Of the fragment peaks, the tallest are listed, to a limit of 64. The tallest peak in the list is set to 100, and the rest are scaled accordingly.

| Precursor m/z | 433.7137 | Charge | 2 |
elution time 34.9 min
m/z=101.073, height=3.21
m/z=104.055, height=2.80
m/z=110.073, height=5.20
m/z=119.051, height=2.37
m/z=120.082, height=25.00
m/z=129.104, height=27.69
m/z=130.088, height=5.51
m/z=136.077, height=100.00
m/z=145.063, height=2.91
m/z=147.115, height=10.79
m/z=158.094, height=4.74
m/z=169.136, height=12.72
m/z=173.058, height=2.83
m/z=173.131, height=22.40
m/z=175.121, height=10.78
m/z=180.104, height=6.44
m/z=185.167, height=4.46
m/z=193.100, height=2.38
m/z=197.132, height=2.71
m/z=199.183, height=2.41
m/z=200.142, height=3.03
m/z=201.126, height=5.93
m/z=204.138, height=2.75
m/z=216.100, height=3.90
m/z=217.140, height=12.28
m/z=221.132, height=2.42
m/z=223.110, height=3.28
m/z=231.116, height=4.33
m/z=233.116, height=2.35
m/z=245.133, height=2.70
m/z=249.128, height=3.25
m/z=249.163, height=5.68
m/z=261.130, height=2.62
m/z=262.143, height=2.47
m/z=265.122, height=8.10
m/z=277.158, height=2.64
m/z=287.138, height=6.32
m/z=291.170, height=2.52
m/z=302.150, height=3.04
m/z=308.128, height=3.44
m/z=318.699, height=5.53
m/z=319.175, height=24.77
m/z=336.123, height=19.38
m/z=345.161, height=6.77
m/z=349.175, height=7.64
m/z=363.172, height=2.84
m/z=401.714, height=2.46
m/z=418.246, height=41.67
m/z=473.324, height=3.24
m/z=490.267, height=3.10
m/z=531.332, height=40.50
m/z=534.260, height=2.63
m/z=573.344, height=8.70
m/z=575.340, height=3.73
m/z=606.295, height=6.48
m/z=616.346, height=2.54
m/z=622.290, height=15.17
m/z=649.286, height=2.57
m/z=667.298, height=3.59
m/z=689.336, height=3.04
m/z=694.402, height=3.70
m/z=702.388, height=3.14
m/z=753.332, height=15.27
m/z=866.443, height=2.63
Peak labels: 147.115 [y1 +K]; 262.143 [y2 +D]; 349.175 [y3 +S]; 606.295 [y5 +AW]; 753.332 [y6 +M[Oxidation]]; 261.130 [b2 +IM[Oxidation]]; 129.104 [y1-H2O]; 130.088 [y1-NH3]; 689.336 [y6-CH4SO]; 197.132 [b2-CH4SO]; 401.714 [prec-CH4SO 2+]; 104.055 [imm. M]
Suggested sequence: IM[Oxidation]AWSDK
Reliability: probable, 90%
Modified residues: oxidation on M2; Formula: C38H59N9O12S; Calculated mass: 865.4004 Da; Matched intensity: 16%; Bonds covered: 5 of 6; Precursor neutral mass: 865.413 Da; Residues whose order the peaks leave open: A3-W4

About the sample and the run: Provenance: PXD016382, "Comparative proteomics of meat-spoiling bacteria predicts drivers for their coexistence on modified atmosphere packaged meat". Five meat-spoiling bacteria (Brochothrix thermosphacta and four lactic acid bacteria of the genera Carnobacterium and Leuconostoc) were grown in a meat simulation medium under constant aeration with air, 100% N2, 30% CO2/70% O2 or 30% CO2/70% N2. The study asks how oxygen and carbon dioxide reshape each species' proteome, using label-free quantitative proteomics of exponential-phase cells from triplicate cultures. Conditions of this sample: material: bacterial cells; medium: meat simulation medium; time: exponential growth phase. The protease used was trypsin. Instrument = Q Exactive HF-X; fragmentation = HCD.